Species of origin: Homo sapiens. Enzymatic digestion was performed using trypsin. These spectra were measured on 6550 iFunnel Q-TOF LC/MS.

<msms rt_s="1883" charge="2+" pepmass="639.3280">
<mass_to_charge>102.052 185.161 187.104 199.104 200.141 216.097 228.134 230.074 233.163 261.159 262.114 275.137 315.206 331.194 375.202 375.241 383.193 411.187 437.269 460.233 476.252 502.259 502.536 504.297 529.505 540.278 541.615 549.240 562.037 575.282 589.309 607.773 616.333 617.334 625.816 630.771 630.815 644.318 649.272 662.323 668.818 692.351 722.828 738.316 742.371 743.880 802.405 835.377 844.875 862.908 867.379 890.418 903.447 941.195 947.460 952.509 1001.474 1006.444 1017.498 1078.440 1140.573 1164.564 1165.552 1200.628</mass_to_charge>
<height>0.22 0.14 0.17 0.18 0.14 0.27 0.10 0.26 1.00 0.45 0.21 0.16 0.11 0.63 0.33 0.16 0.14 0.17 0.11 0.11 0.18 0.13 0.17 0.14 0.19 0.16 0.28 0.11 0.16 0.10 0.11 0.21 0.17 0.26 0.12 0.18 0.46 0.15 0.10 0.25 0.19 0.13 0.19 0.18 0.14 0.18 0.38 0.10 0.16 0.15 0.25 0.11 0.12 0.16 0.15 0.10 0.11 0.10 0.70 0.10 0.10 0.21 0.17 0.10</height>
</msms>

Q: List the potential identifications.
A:
1. IFNTWLGDPSK: firm

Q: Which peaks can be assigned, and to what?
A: [(331.194, "y3"), (616.333, "y6"), (802.405, "y7"), (903.447, "y8"), (1017.498, "y9"), (1164.564, "y10"), (261.159, "b2"), (375.202, "b3"), (476.252, "b4"), (662.323, "b5"), (947.460, "b8"), (644.318, "b5-H2O"), (233.163, "a2"), (630.815, "precursor-NH3++"), (216.097, "internal-NT"), (383.193, "internal-LGDP")]